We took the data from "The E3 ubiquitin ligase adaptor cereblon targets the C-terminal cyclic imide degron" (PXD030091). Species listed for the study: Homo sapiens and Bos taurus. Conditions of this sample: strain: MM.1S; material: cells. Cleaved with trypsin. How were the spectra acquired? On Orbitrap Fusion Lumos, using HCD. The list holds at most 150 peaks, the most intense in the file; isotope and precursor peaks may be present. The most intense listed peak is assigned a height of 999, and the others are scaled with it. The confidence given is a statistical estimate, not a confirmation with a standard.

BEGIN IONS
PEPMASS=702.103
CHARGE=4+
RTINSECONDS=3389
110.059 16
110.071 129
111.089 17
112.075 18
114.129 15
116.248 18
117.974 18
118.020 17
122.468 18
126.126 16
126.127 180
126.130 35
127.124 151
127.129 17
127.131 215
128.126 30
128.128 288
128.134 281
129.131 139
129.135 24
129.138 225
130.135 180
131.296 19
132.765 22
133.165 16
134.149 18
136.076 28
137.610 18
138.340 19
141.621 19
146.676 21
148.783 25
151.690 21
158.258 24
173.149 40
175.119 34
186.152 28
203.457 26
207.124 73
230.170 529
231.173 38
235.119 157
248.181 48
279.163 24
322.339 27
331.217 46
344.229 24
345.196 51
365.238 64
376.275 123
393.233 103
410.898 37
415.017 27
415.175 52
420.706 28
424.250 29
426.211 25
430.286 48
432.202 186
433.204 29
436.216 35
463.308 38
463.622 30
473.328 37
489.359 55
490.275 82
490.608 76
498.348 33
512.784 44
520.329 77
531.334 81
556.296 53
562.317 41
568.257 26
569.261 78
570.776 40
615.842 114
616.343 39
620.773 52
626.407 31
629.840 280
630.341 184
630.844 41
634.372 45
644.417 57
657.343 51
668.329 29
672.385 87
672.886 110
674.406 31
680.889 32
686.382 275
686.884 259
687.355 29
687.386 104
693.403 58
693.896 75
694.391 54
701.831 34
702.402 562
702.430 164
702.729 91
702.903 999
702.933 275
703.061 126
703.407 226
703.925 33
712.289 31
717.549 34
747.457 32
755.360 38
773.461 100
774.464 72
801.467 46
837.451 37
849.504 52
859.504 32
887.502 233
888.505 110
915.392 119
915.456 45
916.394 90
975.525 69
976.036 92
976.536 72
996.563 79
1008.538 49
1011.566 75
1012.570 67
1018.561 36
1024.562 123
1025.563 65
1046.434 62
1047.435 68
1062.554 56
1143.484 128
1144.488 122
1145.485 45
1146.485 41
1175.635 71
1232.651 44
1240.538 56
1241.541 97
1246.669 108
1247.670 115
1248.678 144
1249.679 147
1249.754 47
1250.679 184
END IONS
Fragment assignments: 175.119: y1, 432.202: y3, 569.261: y4, 668.329: y5, 755.360: y6, 915.392: y7, 1046.434: y8, 1143.484: y9, 1240.538: y10, 620.773: y10^2, 331.217: b1, 430.286: b2, 531.334: b3, 644.417: b4, 773.461: b5, 887.502: b6, 1024.562: b7, 512.784: b7^2, 629.840: b9^2, 686.382: b10^2, 490.275: b11^3, 415.175: y3-NH3, 626.407: b4-H2O, 859.504: a6, 996.563: a7, 712.289: PMC[+57.0215]SVH internal, 110.071: Imm-H, 230.170: whole tag, 126.126: tag reporter, 126.127: tag reporter, 126.130: tag reporter, 127.124: tag reporter, 127.129: tag reporter, 127.131: tag reporter, 128.126: tag reporter, 128.128: tag reporter, 128.134: tag reporter, 129.131: tag reporter, 129.135: tag reporter, 129.138: tag reporter, 130.135: tag reporter, 231.173: whole tag+i, 433.204: y3+i, 490.608: b11^3+i, 630.341: b9^2+i, 630.844: b9^2+2i, 686.884: b10^2+i, 687.386: b10^2+2i, 774.464: b5+i, 888.505: b6+i, 916.394: y7+i, 1025.563: b7+i, 1047.435: y8+i, 1144.488: y9+i, 1145.485: y9+2i, 1146.485: y9+3i
Peptide: [+229.1629]-TVTIENHPHLPPPPMC[+57.0215]SVHPC[+57.0215]R
Match probability: 99%
Could also be: none found
Chemical formula: C119[13C]4H194N35[15N]O33S3
Bond coverage: 19 of 21
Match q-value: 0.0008
Observed mass: 2804.383 Da